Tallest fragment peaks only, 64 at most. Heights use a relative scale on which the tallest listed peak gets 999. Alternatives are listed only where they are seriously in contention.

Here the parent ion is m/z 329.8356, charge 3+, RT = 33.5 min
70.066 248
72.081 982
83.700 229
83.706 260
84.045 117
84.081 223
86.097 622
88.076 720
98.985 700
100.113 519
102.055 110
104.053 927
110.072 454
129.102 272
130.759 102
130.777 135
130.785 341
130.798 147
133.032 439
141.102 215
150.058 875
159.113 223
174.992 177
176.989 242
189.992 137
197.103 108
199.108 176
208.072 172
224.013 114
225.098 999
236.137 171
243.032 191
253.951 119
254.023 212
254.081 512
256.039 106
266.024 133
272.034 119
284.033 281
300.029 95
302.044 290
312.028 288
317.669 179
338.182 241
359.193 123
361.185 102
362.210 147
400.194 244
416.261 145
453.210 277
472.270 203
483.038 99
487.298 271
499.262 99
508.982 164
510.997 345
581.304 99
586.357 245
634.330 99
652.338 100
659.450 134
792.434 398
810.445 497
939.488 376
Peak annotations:
  150.058 y1
  225.098 b2
  338.182 b3
  453.210 b4
  581.304 b5
  652.338 b6
  634.330 b6-H2O
  317.669 b6-H2O 2+
  361.185 b7-H2O 2+
  197.103 a2
  72.081 immonium V
  84.081 immonium K-NH3
  86.097 immonium L/I
  104.053 immonium M
  110.072 immonium H
Hits:
* SHLDKASVM (very high, 99%)
Formula: C41H70N12O14S | Mass error: -0.6 ppm | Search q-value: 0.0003 | Protein match: Hypoxia-inducible factor 1-alpha (HIF1A, Q16665) | Location: 52-60

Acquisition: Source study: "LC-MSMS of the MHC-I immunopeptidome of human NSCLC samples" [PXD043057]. Species of origin: Homo sapiens. The sample: material: lung tumor tissue; clinical group: non-small cell lung carcinoma; extract: MHC class I immunoprecipitation (W6/32), eluted peptides. Protease digestion: not performed. Recorded on orbitrap.